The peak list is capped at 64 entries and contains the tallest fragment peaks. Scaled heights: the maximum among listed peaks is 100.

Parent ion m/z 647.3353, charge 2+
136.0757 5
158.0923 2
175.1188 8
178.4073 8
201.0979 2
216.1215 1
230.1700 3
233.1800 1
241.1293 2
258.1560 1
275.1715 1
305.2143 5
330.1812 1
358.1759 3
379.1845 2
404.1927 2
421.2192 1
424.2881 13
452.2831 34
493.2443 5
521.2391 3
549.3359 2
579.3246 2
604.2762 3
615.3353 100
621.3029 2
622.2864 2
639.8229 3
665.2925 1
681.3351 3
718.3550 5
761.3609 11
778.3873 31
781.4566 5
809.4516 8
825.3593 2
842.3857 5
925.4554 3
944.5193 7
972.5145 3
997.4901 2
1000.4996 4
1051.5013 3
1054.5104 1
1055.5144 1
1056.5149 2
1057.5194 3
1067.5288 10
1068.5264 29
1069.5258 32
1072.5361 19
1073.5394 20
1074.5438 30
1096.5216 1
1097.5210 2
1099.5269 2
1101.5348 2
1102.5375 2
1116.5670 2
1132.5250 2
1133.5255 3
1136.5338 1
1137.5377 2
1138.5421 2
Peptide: (+304.21)-FPPYYM(+15.99)R (confidence 0.98)
PTMs: a TMTpro tag on the N-terminus and oxidation on M6
Elemental formula: C56[13C]7H89N11[15N]2O14S
Theoretical neutral mass: 1292.6548 Da
Intensity explained: 50%
Cleavages seen: 5 of 6
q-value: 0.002
Protein: Y-box-binding protein 1 (YBX1, P67809)
Organism: Homo sapiens
Precursor neutral mass: 1292.656 Da
Interpreted peaks:
Imm-Y	136.0757
y1-NH3	158.0923
y1	175.1188
y2-CH4SO	258.1560
intact tag	305.2143
y3-CH4SO	421.2192
a1	424.2881
b1	452.2831
b2	549.3359
parent-CH4SO^2	615.3353
y5-CH4SO	681.3351
y6-CH4SO	778.3873
a4	781.4566
b4	809.4516
y6-NH3	825.3593
y6	842.3857
a5	944.5193
b5	972.5145
b6-H2O	1101.5348
b6-H2O isotope	1102.5375

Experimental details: The sample under study is from Homo sapiens. Digestion: trypsin. The spectra come from Orbitrap Fusion Lumos, and fragmentation was by HCD.